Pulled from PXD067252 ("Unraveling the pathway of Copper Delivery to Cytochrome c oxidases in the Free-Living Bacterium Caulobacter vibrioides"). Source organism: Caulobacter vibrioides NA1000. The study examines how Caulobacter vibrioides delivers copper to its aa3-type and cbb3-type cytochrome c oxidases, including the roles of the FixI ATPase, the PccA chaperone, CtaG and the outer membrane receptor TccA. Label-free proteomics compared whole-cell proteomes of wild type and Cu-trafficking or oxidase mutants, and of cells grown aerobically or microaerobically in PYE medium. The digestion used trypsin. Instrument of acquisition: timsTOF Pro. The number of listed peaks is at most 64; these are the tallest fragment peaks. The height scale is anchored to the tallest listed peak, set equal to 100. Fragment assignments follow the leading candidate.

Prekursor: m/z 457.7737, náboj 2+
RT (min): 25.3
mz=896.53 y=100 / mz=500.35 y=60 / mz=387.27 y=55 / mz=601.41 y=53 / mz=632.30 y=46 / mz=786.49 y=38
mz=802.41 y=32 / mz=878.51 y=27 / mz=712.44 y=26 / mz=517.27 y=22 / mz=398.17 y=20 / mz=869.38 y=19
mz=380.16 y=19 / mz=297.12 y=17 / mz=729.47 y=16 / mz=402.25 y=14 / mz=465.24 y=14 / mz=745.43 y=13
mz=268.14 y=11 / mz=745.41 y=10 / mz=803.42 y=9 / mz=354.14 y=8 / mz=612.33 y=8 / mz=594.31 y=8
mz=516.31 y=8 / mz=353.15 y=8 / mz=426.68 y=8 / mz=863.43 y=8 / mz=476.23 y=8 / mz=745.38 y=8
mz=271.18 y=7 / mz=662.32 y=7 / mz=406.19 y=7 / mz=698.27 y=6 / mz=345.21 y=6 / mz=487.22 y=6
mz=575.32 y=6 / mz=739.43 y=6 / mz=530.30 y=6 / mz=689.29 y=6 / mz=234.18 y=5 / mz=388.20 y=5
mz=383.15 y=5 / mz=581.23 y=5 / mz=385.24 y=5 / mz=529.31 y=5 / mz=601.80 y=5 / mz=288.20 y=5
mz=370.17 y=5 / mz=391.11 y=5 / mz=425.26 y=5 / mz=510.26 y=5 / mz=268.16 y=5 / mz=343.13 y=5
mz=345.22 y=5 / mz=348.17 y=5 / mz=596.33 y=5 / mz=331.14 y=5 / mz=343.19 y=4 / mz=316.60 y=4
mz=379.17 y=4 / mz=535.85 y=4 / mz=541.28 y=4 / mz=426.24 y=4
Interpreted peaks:
288.20,y2
387.27,y3
500.35,y4
601.41,y5
729.47,y6
786.49,y7
271.18,y2-NH3
712.44,y6-NH3
385.24,y7-NH3 2+
297.12,b3-NH3
398.17,b4-NH3
510.26,b5-H2O
Putative IDs:
1. QGQTLVLR (0.99)
Modified residues: none
Elemental formula: C39H71N13O12
Theoretical neutral mass: 913.5345 Da
Precursor error: -1.8 ppm
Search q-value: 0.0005
Protein's organism: Caulobacter vibrioides
Probably co-isolated: IGIDDGAVR (2+, m/z 458.25): y3 345.22, y5 517.27, y6 632.30, y7 745.38, y8 802.41